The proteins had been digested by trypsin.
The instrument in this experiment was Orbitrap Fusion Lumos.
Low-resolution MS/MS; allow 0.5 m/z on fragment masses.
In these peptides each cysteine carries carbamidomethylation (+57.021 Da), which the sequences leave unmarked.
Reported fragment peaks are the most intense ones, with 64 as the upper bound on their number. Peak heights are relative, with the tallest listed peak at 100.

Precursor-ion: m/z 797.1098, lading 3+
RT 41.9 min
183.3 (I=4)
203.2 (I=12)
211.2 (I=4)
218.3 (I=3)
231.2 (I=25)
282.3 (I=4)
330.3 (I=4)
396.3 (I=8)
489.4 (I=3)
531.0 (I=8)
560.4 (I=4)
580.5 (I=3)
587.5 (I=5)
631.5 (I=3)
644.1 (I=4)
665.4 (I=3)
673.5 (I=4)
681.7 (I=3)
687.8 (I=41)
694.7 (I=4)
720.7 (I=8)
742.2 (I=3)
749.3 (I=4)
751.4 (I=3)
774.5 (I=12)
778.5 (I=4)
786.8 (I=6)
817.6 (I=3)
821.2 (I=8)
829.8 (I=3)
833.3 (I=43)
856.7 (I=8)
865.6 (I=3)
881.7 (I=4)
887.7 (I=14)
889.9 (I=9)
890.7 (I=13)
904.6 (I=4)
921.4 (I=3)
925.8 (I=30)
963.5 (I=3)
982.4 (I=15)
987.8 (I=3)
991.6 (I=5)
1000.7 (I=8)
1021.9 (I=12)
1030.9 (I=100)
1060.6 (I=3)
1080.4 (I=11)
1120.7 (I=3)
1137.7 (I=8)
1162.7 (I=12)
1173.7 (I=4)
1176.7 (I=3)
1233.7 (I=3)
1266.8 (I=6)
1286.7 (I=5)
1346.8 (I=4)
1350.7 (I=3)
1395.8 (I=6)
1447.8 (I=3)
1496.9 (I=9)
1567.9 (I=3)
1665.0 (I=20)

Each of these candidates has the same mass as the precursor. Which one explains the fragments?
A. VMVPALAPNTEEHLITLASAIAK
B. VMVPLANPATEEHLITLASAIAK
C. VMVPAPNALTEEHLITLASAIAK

Option B, VMVPLANPATEEHLITLASAIAK. b and y ions with a match: 18 for A, 22 for B and 17 for C.

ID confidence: confident
Peak labels:
1030.9,y20++
833.3,y16++
687.8,y20+++
925.8,y18++
231.2,b2+
1665.0,y16+
982.4,y19++
887.7,y9+
203.2,a2+
774.5,y8+
1080.4,y21++
889.9,y17++
1496.9,y14+
1000.7,y10+
1137.7,y11+
1266.8,y12+
1395.8,y13+
330.3,b3+
673.5,y7+
1567.9,y15+
1120.7,y11-NH3+
218.3,y2+
489.4,y5+